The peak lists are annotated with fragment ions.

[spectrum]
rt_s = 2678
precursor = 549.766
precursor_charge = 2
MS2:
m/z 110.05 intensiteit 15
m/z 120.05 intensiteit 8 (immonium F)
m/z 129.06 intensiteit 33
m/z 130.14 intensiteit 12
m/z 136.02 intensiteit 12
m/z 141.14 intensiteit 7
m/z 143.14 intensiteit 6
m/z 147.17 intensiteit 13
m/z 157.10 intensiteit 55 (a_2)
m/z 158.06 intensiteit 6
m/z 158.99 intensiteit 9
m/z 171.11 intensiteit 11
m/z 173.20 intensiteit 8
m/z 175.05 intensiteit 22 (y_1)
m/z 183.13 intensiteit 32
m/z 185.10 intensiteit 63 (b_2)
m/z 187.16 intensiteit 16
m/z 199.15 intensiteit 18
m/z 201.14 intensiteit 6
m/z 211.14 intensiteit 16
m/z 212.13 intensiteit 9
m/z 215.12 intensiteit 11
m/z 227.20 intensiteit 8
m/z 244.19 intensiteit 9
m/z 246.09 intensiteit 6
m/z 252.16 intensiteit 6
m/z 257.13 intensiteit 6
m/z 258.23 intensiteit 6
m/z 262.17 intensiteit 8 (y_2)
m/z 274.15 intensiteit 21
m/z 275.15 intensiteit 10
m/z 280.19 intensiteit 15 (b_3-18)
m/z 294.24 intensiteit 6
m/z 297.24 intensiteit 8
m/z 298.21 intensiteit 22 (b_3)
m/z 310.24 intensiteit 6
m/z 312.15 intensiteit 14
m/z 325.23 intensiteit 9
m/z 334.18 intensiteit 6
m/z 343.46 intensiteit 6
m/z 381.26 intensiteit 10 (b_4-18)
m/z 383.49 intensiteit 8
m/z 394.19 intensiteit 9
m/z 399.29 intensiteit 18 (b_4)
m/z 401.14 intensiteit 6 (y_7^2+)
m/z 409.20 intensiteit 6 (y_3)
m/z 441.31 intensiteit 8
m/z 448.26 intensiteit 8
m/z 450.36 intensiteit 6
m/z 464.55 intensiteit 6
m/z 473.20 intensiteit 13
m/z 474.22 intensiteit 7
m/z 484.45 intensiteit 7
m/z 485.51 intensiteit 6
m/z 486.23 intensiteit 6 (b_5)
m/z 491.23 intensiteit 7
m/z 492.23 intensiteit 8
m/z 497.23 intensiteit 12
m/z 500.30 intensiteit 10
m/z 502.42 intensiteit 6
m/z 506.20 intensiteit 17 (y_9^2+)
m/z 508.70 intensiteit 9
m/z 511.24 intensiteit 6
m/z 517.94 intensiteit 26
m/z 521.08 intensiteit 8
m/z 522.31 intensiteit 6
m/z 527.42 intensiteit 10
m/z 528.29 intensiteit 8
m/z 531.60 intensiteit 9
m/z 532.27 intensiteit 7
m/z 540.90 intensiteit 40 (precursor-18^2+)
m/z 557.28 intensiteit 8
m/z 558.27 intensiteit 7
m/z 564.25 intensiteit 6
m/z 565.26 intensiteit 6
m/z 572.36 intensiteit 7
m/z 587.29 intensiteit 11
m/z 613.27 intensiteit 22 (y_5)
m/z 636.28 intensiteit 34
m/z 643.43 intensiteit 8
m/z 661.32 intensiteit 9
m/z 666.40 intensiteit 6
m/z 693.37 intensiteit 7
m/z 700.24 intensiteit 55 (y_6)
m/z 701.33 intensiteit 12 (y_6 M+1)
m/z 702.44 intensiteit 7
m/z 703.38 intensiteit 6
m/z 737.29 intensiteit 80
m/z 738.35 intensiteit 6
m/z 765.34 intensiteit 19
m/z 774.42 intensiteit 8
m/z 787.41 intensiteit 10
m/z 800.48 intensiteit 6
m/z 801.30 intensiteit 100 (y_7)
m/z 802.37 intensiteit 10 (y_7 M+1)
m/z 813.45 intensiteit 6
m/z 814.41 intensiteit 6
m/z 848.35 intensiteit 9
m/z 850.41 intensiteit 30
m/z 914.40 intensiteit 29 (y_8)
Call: SPITSGM(+15.99)FSR
Confidence: 0.99
Modified residues: oxidation on M7 | Elemental formula: C46H75N13O16S | Bonds covered: 8 of 9 | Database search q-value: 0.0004 | Protein match: Putative virion structural protein 10 (SPN3US_0084, G5DEH7) | Location: 86-95 | Protein's organism: Salmonella phage | Precursor neutral mass: 1097.517 Da | Residues the ladder does not order: G6-M7

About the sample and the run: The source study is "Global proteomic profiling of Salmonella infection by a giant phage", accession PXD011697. The sample is from Salmonella phage SPN3US. Sample conditions: material: cells; medium: M9CA medium with glucose. Digestion protease: trypsin. The mass spectrometer was Orbitrap Fusion Lumos. Fragment masses are of low resolution, good to about 0.5 m/z.